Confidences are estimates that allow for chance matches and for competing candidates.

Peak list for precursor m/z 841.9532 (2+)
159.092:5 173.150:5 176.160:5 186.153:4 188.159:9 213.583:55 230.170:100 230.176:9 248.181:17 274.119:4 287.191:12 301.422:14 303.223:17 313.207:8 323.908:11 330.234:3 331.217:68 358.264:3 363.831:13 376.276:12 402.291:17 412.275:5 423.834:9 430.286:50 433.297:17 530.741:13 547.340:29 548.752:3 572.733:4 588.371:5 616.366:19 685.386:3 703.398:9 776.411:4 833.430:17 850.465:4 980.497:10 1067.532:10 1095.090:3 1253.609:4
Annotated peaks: 159.092 W immonium | 230.170 intact tag | 274.119 int. WS | 303.223 a1+ | 331.217 b1+ | 358.264 y1-H2O+ | 376.276 y1+ | 402.291 a2+ | 412.275 b2-H2O+ | 430.286 b2+ | 433.297 y2+ | 547.340 y3+ | 588.371 a3+ | 616.366 b3+ | 685.386 b4-H2O+ | 703.398 b4+ | 776.411 y6+ | 833.430 y7+ | 850.465 b5+ | 980.497 y8+ | 1067.532 y9+ | 1253.609 y10+
Peptide call: [+229.1629]-TVWSFGGGDNGK[+229.1629] [confident, 99%]
Chemical formula: C70[13C]8H117N17[15N]2O22
Monoisotopic mass: 1681.8830 Da
Precursor error: +5.3 ppm
Intensity explained: 68%
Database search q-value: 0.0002
Protein match: HECT-type E3 ubiquitin transferase (Herc1, E9PZP8)
Location: 582-593
Protein's organism: Mus musculus
Precursor neutral mass: 1681.892 Da
Residues the ladder does not order: G7-D9

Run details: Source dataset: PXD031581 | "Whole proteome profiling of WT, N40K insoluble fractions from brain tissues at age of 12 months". Organism of origin: Mus musculus. Experimental condition: run type: fraction series; material: hippocampus; time: 12 months of age; extract: RIPA-insoluble fraction (8 M urea, 2% SDS); tmt mix: wild type and N40K transgenic; fraction: 25. The proteins were cleaved with trypsin. Instrument: Q Exactive HF, HCD.